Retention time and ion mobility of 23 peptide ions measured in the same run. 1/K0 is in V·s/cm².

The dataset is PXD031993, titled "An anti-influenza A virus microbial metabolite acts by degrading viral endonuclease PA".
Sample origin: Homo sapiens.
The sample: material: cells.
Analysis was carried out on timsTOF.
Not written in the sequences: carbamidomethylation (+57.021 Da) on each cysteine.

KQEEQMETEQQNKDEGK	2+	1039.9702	7.2	1.137
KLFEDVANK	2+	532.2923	20.3	0.870
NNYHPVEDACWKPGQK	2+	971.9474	20.5	1.155
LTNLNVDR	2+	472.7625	19.7	0.829
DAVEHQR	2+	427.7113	3.9	0.775
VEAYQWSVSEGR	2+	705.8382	38.1	0.982
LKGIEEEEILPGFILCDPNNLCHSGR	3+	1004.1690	73.7	1.057
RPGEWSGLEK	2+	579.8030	20.1	0.900
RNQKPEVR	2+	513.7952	3.8	0.855
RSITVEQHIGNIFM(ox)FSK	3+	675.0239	72.7	0.896
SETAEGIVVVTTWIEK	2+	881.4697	79.2	1.215
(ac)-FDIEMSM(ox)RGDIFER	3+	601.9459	69.4	0.812
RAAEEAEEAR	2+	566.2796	6.8	0.885
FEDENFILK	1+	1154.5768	51.5	1.274
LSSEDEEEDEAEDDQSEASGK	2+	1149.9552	14.1	1.191
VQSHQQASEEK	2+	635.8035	3.1	0.918
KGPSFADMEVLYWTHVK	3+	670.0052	69.4	0.939
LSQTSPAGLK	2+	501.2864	15.4	0.837
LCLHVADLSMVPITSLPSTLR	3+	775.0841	81.8	0.932
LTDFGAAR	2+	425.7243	20.2	0.763
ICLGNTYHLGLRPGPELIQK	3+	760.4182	53.3	0.976
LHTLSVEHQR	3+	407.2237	9.2	0.761
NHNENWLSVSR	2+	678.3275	28.9	0.973